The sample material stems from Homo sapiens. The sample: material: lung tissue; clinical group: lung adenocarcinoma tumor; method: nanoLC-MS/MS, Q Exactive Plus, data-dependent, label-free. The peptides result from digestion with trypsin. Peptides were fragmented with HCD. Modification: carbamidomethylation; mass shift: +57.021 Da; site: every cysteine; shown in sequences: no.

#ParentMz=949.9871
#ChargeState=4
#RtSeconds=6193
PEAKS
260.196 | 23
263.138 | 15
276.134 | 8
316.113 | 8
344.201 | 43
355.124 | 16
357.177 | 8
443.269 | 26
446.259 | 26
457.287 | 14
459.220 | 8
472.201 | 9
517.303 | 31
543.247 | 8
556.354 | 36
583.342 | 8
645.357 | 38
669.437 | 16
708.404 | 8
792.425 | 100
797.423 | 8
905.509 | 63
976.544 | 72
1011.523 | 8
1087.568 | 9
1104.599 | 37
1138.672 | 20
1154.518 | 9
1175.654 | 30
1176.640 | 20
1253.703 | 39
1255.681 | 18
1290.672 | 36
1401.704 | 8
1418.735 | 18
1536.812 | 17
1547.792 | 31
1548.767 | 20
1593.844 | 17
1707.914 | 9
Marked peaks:
  260.196 y2+ +LK
  446.259 y4+ +GE
  517.303 y5+ +A
  645.357 y6+ +Q
  792.425 y7+ +F
  905.509 y8+ +L
  976.544 y9+ +A
  1104.599 y10+ +Q
  1175.654 y11+ +A
  1290.672 y12+ +D
  1418.735 y13+ +Q
  1547.792 y14+ +E
  344.201 b3+ +MLV
  443.269 b4+ +V
  556.354 b5+ +L
  669.437 b6+ +L
  1138.672 b10+
  1253.703 b11+ +D
  1536.812 b14+ +PDA
  1593.844 b15+ +G
  797.423 b15++
  1011.523 b19++
  1087.568 y10-NH3+
  1401.704 y13-NH3+
  276.134 internal FQ
  316.113 internal DEA
  357.177 internal QVE
  472.201 internal VEQD
Peptide call: MLVVLLQANRDPDAGIDEAQVEQDAQALFQAGELK as its M+1 isotope (probable)
PTMs: none | Share of listed intensity explained: 84% | Taxon: Homo sapiens